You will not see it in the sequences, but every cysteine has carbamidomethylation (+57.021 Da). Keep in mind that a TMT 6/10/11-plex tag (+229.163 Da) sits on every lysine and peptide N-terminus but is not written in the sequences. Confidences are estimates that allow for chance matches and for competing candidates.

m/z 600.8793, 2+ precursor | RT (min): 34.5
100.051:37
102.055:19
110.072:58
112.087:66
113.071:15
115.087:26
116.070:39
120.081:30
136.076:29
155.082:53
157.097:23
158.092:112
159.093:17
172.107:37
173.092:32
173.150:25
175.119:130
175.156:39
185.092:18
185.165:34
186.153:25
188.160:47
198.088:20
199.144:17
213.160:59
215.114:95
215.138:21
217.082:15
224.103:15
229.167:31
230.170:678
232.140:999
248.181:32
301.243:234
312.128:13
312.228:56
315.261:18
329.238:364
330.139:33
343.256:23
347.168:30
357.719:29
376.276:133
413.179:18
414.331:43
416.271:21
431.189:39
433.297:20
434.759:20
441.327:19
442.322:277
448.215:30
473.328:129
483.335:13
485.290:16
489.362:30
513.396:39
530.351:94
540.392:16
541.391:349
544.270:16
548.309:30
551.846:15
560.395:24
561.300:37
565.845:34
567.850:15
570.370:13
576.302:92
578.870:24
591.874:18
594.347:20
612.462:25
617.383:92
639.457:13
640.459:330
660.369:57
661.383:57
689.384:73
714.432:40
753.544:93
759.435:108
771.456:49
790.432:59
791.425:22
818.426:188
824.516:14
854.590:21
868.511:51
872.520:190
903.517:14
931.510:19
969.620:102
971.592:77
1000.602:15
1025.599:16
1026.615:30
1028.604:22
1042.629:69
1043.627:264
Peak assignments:
112.087,immonium R-NH3
158.092,y1-NH3
175.119,y1
185.165,internal-IV-CO
199.144,internal-VV
213.160,internal-IV
215.114,y2-NH3
215.138,internal-IT
217.082,internal-TD
230.170,intact tag
232.140,y2
301.243,a1
312.228,internal-IVV
329.238,b1
330.139,y3-NH3
347.168,y3
414.331,a2
431.189,y4-NH3
442.322,b2
448.215,y4
513.396,a3
541.391,b3
544.270,y5-NH3
561.300,y5
591.874,prec-H2O^2+
612.462,a4
640.459,b4
660.369,y6
753.544,b5
759.435,y7
854.590,b6
872.520,y8
969.620,b7
Matches:
- VIVVITDGR 0.99
PTMs: only the fixed ones; Chemical formula: C51[13C]4H98N13[15N]O15; Calculated monoisotopic mass: 1199.7441 Da; Error: -0.0 ppm; Share of listed intensity explained: 63%; Cleavages seen: 8 of 8; From protein: Collagen alpha-1(XIV) chain (COL14A1, Q05707); Protein positions: 1137-1145; Residues whose order the peaks leave open: none
Probable co-eluting peptide: VSCLEIPGPSGPK, charge 3, m/z 600.34; its peaks: y1 376.276, b2 416.271, y2 473.328, y3 530.351, b3 576.302, y4 617.383, b4 689.384, y5 714.432, y6 771.456, b5 818.426, y7 868.511, b6 931.510

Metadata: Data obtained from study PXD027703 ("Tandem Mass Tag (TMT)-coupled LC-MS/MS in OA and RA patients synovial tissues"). The sample is from Homo sapiens. Conditions of this sample: run type: fraction series; material: synovial tissue; mixed groups: rheumatoid arthritis pools and osteoarthritis pools; extract: high pH reversed-phase peptide fraction. The digesting enzyme was trypsin. Note that the data were acquired on Q Exactive with HCD fragmentation.